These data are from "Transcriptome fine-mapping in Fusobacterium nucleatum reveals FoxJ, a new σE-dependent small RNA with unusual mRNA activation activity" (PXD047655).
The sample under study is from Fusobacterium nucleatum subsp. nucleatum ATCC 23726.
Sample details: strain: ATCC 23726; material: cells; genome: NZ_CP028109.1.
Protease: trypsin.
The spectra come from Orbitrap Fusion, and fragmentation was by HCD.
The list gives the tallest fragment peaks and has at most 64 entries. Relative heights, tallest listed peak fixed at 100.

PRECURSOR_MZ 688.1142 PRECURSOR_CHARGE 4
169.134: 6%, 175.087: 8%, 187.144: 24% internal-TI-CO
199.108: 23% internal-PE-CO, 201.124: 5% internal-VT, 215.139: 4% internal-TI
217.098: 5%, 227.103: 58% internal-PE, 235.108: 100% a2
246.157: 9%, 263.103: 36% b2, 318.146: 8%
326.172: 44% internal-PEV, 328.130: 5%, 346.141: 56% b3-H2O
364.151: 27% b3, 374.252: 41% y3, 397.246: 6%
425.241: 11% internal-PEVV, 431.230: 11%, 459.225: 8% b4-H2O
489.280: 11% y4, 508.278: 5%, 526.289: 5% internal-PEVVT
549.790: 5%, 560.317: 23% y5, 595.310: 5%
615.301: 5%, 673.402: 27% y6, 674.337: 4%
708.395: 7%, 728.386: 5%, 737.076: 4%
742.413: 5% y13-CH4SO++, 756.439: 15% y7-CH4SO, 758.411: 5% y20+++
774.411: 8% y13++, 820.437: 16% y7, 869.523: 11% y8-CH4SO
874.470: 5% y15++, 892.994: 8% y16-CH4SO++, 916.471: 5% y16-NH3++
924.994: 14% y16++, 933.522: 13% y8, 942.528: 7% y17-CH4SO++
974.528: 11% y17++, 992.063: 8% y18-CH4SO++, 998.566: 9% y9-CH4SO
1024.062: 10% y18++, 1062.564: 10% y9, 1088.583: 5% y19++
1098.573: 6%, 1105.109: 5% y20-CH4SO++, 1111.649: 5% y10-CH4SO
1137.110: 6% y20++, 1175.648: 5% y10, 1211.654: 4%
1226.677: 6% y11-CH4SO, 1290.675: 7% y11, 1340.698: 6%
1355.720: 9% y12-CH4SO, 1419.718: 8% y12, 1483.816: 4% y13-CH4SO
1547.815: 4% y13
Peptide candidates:
- DFTIPEVVTSIKEDIELM[Oxidation]LADARK	confident
Elemental formula: C121H201N29O41S
Theoretical neutral mass: 2748.4255 Da
Backbone bonds with an ion: 19 of 23
Observed mass: 2748.428 Da